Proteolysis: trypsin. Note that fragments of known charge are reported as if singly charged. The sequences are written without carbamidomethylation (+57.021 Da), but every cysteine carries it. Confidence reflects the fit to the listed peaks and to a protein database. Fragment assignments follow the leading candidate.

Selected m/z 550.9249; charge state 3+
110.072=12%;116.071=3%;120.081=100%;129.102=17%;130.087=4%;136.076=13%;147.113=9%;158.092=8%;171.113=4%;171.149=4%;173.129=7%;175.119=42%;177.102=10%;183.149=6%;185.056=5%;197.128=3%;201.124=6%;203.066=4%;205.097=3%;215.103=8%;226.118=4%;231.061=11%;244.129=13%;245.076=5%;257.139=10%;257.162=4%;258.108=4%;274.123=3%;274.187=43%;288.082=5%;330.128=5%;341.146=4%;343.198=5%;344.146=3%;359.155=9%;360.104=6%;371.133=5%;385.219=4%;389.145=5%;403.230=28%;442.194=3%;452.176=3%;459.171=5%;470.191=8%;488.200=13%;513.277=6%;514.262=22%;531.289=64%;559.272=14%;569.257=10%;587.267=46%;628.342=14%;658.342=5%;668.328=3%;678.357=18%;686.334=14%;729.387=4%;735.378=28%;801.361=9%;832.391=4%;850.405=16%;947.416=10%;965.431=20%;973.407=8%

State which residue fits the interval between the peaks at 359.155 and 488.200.
Observed 129.045, residue mass 129.043, matched to glutamate (E).

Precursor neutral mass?
First m/z − 1.00728, then × 3: 1649.753 Da.

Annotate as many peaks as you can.
175.12 y1+, 274.19 y2+, 403.23 y3+, 531.29 y4+, 678.36 y5+, 735.38 y6+, 850.41 y7+, 965.43 y8+, 244.13 b2+, 359.16 b3+, 488.20 b4+, 587.27 b5+, 686.33 b6+, 801.36 b7+, 973.41 b9+, 158.09 y1-NH3+, 257.16 y2-NH3+, 385.22 y3-H2O+, 513.28 y4-H2O+, 514.26 y4-NH3+, 257.14 y4-H2O++, 832.39 y7-H2O+, 947.42 y8-H2O+, 226.12 b2-H2O+, 341.15 b3-H2O+, 470.19 b4-H2O+, 569.26 b5-H2O+, 668.33 b6-H2O+, 559.27 a5+, 658.34 a6+, 177.10 GF-CO internal, 203.07 DD-CO internal, 205.10 GF internal, 215.10 VD internal, 231.06 DD internal, 245.08 DE internal, 258.11 QE internal, 288.08 DDG internal, 330.13 VDD internal, 344.15 DEV internal, 360.10 DDE internal, 459.17 DDEV internal, 120.08 imm F

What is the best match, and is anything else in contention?
KDDEVVDDGFQEVR 0.99

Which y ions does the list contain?
y1, y2, y3, y4, y5, y6, y7 and y8.

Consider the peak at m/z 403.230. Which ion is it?
The peak at m/z 403.230 belongs to y3+, i.e. the last 3 residues (EVR), charge 1+.

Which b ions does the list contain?
b2, b3, b4, b5, b6, b7 and b9.